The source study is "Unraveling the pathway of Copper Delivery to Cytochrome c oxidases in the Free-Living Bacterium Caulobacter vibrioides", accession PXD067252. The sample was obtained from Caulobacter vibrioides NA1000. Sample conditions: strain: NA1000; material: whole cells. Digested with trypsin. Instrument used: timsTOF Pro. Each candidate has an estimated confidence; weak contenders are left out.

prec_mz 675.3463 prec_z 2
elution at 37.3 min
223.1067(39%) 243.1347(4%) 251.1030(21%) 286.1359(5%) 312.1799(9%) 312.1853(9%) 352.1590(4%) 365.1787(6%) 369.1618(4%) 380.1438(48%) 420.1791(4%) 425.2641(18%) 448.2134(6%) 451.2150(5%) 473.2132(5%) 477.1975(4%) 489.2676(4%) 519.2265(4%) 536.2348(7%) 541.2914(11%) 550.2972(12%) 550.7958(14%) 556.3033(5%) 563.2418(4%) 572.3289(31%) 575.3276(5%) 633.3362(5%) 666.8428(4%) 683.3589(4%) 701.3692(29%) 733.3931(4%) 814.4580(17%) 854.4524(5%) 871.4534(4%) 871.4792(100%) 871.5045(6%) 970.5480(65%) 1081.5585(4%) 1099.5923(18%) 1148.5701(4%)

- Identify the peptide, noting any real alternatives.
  {"SYEVGLEFLHR": "99%"}

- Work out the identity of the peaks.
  [(871.4792, "y_7"), (970.5480, "y_8"), (380.1438, "b_3"), (223.1067, "a_2"), (572.3289, "y_4"), (701.3692, "y_5"), (251.1030, "b_2"), (425.2641, "y_3"), (1099.5923, "y_9"), (814.4580, "y_6"), (550.7958, "y_9^2 iso1"), (550.2972, "y_9^2"), (541.2914, "y_9-H2O^2"), (312.1799, "y_2"), (536.2348, "b_5"), (854.4524, "y_7-NH3"), (243.1347, "int(LE)"), (683.3589, "y_5-H2O"), (666.8428, "p-NH3^2")]